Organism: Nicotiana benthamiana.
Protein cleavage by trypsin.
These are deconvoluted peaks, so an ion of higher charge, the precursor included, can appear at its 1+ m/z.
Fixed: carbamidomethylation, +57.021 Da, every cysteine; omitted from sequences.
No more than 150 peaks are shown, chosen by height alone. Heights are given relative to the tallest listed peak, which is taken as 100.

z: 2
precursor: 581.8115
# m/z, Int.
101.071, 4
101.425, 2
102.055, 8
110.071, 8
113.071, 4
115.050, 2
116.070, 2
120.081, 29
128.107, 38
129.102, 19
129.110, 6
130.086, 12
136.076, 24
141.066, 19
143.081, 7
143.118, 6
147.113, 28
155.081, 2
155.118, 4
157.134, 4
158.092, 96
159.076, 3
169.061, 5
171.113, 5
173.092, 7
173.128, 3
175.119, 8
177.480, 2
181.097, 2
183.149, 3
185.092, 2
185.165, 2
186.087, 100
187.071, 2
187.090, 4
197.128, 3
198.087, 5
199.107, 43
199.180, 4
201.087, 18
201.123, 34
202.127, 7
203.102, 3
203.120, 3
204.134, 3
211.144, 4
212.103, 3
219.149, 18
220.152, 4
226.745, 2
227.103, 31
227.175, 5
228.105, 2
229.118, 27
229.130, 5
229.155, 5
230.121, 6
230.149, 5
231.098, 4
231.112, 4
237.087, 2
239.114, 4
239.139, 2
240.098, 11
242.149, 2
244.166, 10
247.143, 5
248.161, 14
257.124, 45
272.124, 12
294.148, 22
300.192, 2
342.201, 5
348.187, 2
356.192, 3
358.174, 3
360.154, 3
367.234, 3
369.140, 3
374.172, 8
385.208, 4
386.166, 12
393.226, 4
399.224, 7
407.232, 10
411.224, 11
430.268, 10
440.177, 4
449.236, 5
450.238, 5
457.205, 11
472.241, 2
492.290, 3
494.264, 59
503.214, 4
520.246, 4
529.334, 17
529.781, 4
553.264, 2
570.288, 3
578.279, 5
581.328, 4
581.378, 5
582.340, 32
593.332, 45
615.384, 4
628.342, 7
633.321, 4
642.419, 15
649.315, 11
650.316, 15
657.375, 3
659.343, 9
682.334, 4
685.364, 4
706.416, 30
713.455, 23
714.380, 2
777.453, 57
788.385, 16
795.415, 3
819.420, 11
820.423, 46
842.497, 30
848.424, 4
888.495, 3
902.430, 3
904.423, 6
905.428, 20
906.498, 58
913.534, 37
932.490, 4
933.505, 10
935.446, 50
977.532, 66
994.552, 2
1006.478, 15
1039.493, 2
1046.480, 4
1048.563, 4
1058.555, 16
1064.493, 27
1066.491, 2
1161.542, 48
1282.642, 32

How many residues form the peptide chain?
Number of residues: 11.

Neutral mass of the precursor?
The neutral mass is 1161.608 Da, from (m/z − 1.00728) × 2.

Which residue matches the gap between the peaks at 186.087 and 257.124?
Here the gap is 71.037, a match for alanine (A) with its residue mass of 71.037.

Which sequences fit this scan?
{"NAAEALVSLM[+15.9949]K": "secure, 99%"}

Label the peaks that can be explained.
186.087,b2
158.092,a2
977.532,y9
494.264,y4
906.498,y8
777.453,y7
257.124,b3
593.332,y5
913.534,y9-CH4SO
201.123,int SL
706.416,y6
842.497,y8-CH4SO
147.113,y1
713.455,y7-CH4SO
294.148,y2
129.102,y1-H2O
201.087,int AE
529.334,y5-CH4SO
642.419,y6-CH4SO
272.124,int AAE
130.086,y1-NH3
386.166,b4
240.098,b3-NH3
457.205,b5
430.268,y4-CH4SO
407.232,y3
102.055,immonium E
202.127,int SL iso1
173.092,int AE-CO
143.081,int AA
230.149,y2-CH4SO
169.061,b2-NH3
229.130,a3
440.177,b5-NH3
187.090,b2 iso1
239.114,b3-H2O
385.208,int AEAL
1048.563,y10
369.140,b4-NH3
570.288,b6
358.174,a4
173.128,int SL-CO
553.264,b6-NH3
300.192,int LVS

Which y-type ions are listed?
y1, y2, y3, y4, y5, y6, y7, y8, y9 and y10.

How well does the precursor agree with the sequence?
Using the theoretical m/z of 581.8105, one obtains an error of +1.8 ppm.

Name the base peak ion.
The ion observed at m/z 186.087 is b2. It represents the first 2 residues (NA), charge 1+.